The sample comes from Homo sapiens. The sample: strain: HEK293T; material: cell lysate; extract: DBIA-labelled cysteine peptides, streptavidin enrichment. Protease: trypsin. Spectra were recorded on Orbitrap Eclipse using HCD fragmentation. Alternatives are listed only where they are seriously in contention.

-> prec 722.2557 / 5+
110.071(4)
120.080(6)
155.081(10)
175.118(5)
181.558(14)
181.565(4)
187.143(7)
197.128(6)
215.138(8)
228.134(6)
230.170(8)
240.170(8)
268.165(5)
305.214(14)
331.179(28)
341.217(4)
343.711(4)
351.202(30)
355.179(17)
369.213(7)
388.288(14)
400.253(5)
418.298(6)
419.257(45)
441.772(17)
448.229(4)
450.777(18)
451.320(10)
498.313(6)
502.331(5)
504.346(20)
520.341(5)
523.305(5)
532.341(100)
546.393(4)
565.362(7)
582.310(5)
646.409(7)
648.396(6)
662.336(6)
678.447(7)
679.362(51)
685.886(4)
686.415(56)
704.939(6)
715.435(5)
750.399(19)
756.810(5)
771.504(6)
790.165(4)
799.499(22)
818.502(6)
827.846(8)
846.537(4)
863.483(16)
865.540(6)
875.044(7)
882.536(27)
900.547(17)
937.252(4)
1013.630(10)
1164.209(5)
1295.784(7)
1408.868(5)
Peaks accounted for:
175.12 → y1+
582.31 → y6+
679.36 → y7+
750.40 → y8+
863.48 → y9+
1295.78 → y10+
648.40 → y10++
1408.87 → y11+
704.94 → y11++
818.50 → y13++
875.04 → y14++
756.81 → y16+++
827.85 → y18+++
865.54 → y19+++
419.26 → b1+
532.34 → b2+
686.42 → b4+
799.50 → b5+
900.55 → b6+
1013.63 → b7+
662.34 → y7-NH3+
882.54 → b6-H2O+
504.35 → a2+
771.50 → a5+
155.08 → internal PG
187.14 → internal IT-CO
197.13 → internal IT-H2O
215.14 → internal IT
228.13 → internal LN
268.17 → internal IPG
341.22 → internal LLN
369.21 → internal PGIT
448.23 → internal PGGHV
502.33 → internal SK[+304.2071]-H2O
520.34 → internal SK[+304.2071]
546.39 → internal K[+304.2071]L
110.07 → imm H
305.21 → intact tag
Leading candidate: [+304.2071]-NIPGITLLNVSK[+304.2071]LNILK[+304.2071]LAPGGHVGR (99%)
Mods: a TMTpro tag on the N-terminus, a TMTpro tag on K12 and a TMTpro tag on K17; Monoisotopic mass: 3606.2283 Da; Explained intensity: 69%; Backbone bonds with an ion: 17 of 25; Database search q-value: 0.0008; Protein: Large ribosomal subunit protein uL4 (RPL4, P36578); Protein positions: 223-248; Species: Homo sapiens; Neutral mass: 3606.242 Da